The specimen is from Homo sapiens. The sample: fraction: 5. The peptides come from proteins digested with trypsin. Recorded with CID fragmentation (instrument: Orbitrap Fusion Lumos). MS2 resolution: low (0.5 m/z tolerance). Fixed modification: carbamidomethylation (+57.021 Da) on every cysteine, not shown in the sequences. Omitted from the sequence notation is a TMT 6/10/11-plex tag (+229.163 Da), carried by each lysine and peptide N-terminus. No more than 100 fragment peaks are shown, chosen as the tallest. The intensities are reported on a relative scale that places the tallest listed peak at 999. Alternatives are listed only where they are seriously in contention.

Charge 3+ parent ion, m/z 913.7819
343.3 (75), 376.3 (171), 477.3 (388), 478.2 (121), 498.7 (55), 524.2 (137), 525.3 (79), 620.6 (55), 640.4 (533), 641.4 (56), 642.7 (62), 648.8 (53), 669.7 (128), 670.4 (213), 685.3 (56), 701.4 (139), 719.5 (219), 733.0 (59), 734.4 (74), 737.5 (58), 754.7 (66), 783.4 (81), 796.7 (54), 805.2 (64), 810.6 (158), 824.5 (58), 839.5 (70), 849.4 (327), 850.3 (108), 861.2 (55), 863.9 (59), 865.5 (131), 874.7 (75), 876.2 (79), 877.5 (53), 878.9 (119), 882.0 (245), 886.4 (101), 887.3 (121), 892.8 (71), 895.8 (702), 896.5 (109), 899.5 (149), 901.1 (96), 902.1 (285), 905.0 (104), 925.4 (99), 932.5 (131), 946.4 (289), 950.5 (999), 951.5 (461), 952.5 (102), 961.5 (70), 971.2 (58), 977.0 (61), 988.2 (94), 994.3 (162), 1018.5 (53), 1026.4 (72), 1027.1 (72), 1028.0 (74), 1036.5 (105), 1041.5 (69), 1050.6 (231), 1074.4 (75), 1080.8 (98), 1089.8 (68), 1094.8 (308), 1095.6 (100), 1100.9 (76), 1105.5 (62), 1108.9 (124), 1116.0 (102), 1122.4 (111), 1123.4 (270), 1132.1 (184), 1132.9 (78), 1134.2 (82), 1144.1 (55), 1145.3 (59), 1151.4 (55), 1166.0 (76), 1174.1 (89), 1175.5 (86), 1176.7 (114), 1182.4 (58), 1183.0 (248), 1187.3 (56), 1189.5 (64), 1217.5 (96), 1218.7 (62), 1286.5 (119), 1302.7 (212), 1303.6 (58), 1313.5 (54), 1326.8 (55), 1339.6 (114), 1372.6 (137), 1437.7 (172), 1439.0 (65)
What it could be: {"YMPDLTPQYVDDM[Oxidation]DGLYTK": "99%"}
PTMs: oxidation on M13
Formula: C117[13C]8H189N23[15N]2O39S2
Error: +0.5 ppm
Explained intensity: 48%
Protein: Polynucleotide 5'-hydroxyl-kinase NOL9 (NOL9, Q5SY16)
Protein positions: 441-459
Protein's organism: Homo sapiens
Observed mass: 2738.324 Da
Residues whose order the peaks leave open: Y1-M2, P3-L5, P7-Q8, D11-M13, G15-L16
Explained peaks: b6 = 950.5, y13++ = 895.8, y3 = 640.4, b6 isotope = 951.5, y2 = 477.3, b5 = 849.4, y14++ = 946.4, b16++ = 1050.6, b10++ = 719.5, y9 = 1302.7, b17++ = 1132.1, b10 = 1437.7, y1 = 376.3, b15++ or y15-NH3++ = 994.3, y5 = 810.6, y10++ = 701.4, b2 = 524.2, b6-H2O = 932.5, y17++ = 1108.9, y2 isotope = 478.2, b5 isotope = 850.3, y13-H2O++ = 886.4, y6 = 925.4, b8 = 1175.5, b16-H2O++ = 1041.5, y9 isotope = 1303.6, y3 isotope = 641.4